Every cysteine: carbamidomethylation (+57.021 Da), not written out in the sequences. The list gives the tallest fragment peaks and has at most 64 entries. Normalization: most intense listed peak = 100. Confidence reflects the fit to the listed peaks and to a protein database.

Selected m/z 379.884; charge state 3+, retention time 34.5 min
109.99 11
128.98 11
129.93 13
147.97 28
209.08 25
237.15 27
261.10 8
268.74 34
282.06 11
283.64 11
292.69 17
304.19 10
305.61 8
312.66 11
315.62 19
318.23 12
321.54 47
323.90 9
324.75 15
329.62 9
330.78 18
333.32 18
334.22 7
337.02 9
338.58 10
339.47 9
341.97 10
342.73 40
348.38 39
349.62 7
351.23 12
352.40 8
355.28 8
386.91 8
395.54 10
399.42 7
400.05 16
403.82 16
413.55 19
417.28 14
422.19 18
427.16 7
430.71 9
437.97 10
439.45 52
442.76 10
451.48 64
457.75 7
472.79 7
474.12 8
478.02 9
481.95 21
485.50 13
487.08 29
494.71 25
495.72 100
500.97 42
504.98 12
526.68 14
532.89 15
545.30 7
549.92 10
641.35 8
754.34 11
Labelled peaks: 147.97 = y1+, 209.08 = a2+, 237.15 = b2+, 261.10 = y2+, 330.78 = y5++, 439.45 = b8++, 451.48 = y8++, 495.72 = b9++, 500.97 = y9++
Hits:
#1 HVAAVRKDLE (98%)
PTMs: none
Chemical formula: C49H84N16O15
Calculated monoisotopic mass: 1136.6302 Da
Matched intensity: 32%
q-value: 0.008
Protein: Phospho-2-dehydro-3-deoxyheptonate aldolase, tyrosine-inhibited (aro4, Q9UT09)
Organism: Schizosaccharomyces pombe

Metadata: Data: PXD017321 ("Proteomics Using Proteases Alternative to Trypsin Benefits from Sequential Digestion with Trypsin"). Sample from Schizosaccharomyces pombe OY26. Conditions of this sample: strain: oy26; material: whole cell lysate; extract: in-gel digest with GluC. Proteins were cut into peptides with Glu-C. The instrument in this experiment was LTQ Orbitrap Elite; ions were fragmented by CID. MS2 resolution: low (0.5 m/z tolerance).